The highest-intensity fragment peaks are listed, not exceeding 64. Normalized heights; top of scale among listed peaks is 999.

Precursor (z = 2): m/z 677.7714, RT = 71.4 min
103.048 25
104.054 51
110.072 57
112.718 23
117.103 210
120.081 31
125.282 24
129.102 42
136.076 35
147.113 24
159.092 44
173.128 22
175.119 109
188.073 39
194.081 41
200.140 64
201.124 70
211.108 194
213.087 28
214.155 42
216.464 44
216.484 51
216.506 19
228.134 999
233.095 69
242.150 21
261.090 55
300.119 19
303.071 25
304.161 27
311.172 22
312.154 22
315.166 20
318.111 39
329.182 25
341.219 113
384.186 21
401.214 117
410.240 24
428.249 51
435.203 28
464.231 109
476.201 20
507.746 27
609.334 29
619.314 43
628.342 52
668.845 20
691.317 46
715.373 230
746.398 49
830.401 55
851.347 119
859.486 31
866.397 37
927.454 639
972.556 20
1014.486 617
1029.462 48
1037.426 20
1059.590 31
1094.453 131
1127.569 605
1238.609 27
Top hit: MEGWC(cam)QQMER - probable
Modified residues: carbamidomethylation on C5 | Elemental formula: C54H83N17O18S3 | Cleavages seen: 7 of 9 | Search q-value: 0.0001 | Source protein: Disks large-associated protein 1 (DLGAP1, O14490) | Residues the ladder does not order: M1-E2
Annotation:
  104.05 immonium M
  159.09 immonium W
  175.12 y(1)
  233.10 a(2)
  261.09 b(2)
  304.16 y(2)
  318.11 b(3)
  435.20 y(3)
  691.32 y(5)
  851.35 y(6)
  1037.43 y(7)
  1094.45 y(8)
Probably mixed in: VQISPDSGGLPER, 2+, precursor 677.85. Ions: b(2) 228.13, b(3) 341.22, y(3) 401.21, b(4) 428.25, y(6) 628.34, y(7) 715.37, y(8) 830.40, y(9) 927.45, y(10) 1014.49, y(11) 1127.57

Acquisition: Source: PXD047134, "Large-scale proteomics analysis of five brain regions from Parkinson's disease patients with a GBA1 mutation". The sample was sourced from Homo sapiens. Sample conditions: material: brain tissue; clinical group: idiopathic Parkinson's disease. For digestion, trypsin was used. Instrument = Q Exactive HF; fragmentation = HCD.